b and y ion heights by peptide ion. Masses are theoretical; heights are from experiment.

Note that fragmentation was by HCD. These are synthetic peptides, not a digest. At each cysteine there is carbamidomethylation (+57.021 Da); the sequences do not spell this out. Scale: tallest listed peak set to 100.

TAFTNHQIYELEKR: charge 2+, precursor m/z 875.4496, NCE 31
173.092 23 b2
175.119 49 y1
303.214 68 y2
320.160 12 b3
432.257 11 y3
545.341 28 y4
608.328 44 y9^2+
665.349 24 y10^2+
672.310 29 b6
674.383 18 y5
715.873 49 y11^2+
789.407 85 y12^2+
800.369 41 b7
824.926 20 y13^2+
837.446 72 y6
913.453 27 b8
950.531 80 y7
1078.589 100 y8
1205.559 10 b10
1215.648 56 y9
1329.691 33 y10
1430.739 28 y11
1447.685 23 b12

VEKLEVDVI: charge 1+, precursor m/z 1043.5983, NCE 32
229.118 24 b2
357.213 34 b3
470.297 100 b4
599.340 89 b5
698.408 74 b6
813.435 70 b7
815.487 16 y7
912.504 58 b8

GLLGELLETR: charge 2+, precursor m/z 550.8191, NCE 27
171.113 31 b2
175.119 8 y1
276.167 13 y2
284.197 19 b3
405.209 22 y3
465.766 28 y8^2+
470.261 7 b5
518.293 40 y4
583.345 7 b6
631.377 38 y5
760.420 18 y6
817.441 100 y7
930.525 34 y8

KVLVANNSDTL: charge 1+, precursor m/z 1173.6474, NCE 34
228.171 21 b2
233.150 8 y2
341.255 41 b3
348.177 3 y3
440.323 74 b4
511.360 100 b5
549.251 9 y5
625.403 41 b6
663.294 11 y6
734.332 26 y7
739.446 28 b7
826.478 23 b8
833.400 9 y8
941.505 63 b9
946.484 7 y9
1042.553 23 b10

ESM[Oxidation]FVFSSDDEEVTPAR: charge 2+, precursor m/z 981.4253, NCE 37
175.119 27 y1
217.082 3 b2
343.209 45 y3
364.117 47 b3
444.257 30 y4
511.186 10 b4
543.325 20 y5
672.367 18 y6
801.410 44 y7
916.437 37 y8
1031.464 12 y9
1118.496 25 y10
1205.528 60 y11
1352.596 100 y12
1451.665 20 y13
1598.733 10 y14

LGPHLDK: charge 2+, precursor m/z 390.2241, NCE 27
147.113 28 y1
171.113 24 b2
256.645 12 y4^2+
262.140 6 y2
305.171 100 y5^2+
333.682 66 y6^2+
375.224 15 y3
405.224 11 b4
512.283 22 y4
609.336 46 y5
633.336 17 b6
666.357 81 y6

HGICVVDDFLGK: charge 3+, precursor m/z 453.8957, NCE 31
147.113 6 y1
195.088 16 b2
204.134 36 y2
234.605 14 b4^2+
284.139 2 b5^2+
290.160 9 y5^2+
308.172 33 b3
317.218 23 y3
397.208 1 y7^2+
464.287 19 y4
468.202 100 b4
567.271 80 b5
579.314 21 y5
666.339 2 b6
694.341 79 y6
793.409 28 y7
892.477 2 y8
896.393 2 b8
1043.462 1 b9

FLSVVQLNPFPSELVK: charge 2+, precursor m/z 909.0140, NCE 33
147.113 14 y1
246.181 12 y2
261.160 49 b2
348.192 38 b3
359.265 15 y3
447.260 15 b4
458.761 1 y8^2+
488.308 7 y4
546.329 8 b5
575.340 6 y5
636.353 2 y11^2+
672.393 100 y6
674.387 13 b6
787.471 6 b7
819.461 14 y7
901.514 4 b8
916.514 95 y8
1030.557 48 y9
1143.641 28 y10
1145.635 5 b10
1271.699 16 y11
1370.768 19 y12
1458.763 1 b13
1469.836 2 y13
1556.868 5 y14